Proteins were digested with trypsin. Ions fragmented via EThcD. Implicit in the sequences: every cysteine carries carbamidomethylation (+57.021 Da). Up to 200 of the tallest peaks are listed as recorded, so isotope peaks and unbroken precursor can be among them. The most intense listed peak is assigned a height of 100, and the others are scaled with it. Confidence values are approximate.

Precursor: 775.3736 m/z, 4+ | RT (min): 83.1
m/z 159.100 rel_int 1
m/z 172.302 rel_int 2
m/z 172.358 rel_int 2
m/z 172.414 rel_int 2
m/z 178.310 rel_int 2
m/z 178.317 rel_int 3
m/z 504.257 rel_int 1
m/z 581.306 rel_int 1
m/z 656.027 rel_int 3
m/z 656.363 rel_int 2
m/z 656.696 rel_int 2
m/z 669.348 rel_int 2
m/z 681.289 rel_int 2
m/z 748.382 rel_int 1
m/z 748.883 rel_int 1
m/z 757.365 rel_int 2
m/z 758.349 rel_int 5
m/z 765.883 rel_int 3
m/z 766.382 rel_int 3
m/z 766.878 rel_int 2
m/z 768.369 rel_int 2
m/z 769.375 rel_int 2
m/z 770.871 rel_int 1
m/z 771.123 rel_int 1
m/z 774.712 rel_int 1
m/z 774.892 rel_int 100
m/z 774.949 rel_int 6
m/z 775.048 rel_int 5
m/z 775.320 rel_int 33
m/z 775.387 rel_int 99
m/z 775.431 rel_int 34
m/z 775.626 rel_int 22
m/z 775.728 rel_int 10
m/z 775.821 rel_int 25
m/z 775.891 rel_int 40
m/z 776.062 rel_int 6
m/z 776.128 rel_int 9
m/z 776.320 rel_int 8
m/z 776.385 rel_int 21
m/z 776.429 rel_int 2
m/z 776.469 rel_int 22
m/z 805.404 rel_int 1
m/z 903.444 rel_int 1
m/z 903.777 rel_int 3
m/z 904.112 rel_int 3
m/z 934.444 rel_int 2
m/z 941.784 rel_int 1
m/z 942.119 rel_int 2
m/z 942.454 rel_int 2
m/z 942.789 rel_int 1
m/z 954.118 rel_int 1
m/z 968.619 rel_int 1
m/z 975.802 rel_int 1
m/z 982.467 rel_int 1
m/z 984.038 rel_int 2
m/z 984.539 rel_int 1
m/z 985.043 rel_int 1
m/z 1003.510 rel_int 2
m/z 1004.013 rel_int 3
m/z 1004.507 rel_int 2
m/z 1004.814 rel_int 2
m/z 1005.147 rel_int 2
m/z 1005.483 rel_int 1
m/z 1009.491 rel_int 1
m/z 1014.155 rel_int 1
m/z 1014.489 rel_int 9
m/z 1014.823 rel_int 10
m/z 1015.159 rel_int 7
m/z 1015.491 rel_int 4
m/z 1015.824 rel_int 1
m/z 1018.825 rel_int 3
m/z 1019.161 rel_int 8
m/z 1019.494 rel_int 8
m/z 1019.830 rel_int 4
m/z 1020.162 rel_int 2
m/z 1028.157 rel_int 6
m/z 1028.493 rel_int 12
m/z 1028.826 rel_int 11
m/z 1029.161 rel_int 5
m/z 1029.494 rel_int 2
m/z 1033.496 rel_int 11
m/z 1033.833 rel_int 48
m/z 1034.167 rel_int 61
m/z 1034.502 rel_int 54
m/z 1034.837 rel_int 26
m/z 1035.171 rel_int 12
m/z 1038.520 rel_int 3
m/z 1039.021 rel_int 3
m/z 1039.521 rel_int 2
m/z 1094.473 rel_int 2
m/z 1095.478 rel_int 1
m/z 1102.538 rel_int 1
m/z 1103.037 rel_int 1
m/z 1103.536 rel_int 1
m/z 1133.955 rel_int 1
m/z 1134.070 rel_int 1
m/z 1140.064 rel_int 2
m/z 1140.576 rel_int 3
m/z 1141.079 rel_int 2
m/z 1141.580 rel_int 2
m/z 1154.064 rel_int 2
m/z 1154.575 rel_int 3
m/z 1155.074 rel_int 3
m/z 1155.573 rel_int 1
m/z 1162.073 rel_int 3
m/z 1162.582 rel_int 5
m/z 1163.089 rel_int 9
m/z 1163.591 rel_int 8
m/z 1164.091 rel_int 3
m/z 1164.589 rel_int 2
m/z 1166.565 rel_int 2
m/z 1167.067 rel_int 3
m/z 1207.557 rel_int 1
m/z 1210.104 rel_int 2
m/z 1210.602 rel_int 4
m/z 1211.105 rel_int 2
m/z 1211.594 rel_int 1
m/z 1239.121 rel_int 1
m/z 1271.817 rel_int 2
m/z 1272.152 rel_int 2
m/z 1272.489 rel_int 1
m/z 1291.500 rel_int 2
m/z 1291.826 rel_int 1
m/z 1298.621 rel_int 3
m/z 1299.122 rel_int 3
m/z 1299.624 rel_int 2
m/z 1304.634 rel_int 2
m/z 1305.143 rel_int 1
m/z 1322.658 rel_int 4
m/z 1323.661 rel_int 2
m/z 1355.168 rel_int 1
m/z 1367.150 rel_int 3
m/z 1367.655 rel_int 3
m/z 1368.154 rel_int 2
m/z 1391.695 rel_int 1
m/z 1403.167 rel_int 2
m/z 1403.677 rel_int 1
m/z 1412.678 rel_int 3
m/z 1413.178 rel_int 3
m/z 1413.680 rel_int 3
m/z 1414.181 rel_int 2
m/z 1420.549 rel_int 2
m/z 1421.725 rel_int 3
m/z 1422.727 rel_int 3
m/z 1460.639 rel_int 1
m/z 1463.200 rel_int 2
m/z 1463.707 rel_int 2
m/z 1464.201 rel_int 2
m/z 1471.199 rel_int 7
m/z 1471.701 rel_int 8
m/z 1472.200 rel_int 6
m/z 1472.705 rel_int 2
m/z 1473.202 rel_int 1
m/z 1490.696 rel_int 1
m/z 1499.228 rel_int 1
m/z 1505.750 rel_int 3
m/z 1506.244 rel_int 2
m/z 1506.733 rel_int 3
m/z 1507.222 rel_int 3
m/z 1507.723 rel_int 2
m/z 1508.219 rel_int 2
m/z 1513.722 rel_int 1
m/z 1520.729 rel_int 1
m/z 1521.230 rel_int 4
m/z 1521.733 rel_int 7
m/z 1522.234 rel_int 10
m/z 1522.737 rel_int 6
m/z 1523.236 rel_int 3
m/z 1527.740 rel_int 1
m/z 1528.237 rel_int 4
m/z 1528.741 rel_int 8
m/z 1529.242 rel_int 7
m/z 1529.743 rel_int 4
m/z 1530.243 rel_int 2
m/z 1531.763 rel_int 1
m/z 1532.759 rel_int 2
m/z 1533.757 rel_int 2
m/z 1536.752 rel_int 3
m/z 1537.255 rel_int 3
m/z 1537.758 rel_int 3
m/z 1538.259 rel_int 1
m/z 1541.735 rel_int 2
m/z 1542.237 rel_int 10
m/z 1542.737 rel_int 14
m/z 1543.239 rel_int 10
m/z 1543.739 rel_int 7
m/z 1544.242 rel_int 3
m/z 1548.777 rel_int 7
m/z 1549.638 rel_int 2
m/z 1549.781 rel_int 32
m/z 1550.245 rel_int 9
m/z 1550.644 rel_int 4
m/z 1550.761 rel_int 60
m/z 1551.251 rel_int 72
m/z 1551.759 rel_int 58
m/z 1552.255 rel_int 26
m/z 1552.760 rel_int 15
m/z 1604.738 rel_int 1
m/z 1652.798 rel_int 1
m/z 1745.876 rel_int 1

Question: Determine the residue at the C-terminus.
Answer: R, that is, arginine.

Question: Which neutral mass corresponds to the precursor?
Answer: The m/z less the proton mass (1.00728), all multiplied by 4, is 3097.465 Da.

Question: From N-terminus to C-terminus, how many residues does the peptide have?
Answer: The peptide is 27 residues long.

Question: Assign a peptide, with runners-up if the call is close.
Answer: ASTDTMGRPCLPWNSATVLQQTYHAHR
Confidence: 99%

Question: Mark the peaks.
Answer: 159.10 (z1); 504.26 (z4); 669.35 (z11²⁺); 681.29 (c7); 748.38 (z13²⁺); 748.88 (z13²⁺ M+1); 766.38 (y6-H2O); 768.37 (z6); 769.38 (z6+H); 770.87 (prec-H2O⁴⁺); 771.12 (prec-NH3⁴⁺); 805.40 (z14²⁺); 903.44 (z23³⁺); 903.78 (z23³⁺ M+1); 904.11 (z23³⁺ M+2); 934.44 (c9); 941.78 (z24³⁺); 942.12 (z24³⁺ M+1); 942.45 (z24³⁺ M+2); 942.79 (z24³⁺ M+3); 1003.51 (z17²⁺); 1004.01 (z17²⁺ M+1); 1004.51 (z17²⁺ M+2); 1033.50 (prec³⁺); 1094.47 (c10); 1095.48 (c10 M+1); 1102.54 (c20²⁺); 1103.04 (c20²⁺ M+1); 1103.54 (c20²⁺ M+2); 1140.06 (y19²⁺); 1140.58 (y19²⁺ M+1); 1141.08 (y19²⁺ M+2); 1141.58 (y19²⁺ M+3); 1166.57 (c21²⁺); 1167.07 (c21²⁺ M+1); 1207.56 (c11); 1210.10 (z20²⁺); 1210.60 (z20²⁺ M+1); 1211.11 (z20²⁺ M+2); 1298.62 (c23²⁺); 1299.12 (c23²⁺ M+1); 1299.62 (c23²⁺ M+2); 1367.15 (c24²⁺); 1367.66 (c24²⁺ M+1); 1368.15 (c24²⁺ M+2); 1471.20 (c26²⁺); 1471.70 (c26²⁺ M+1); 1472.20 (c26²⁺ M+2); 1472.71 (c26²⁺ M+3); 1490.70 (c13); 1604.74 (c14)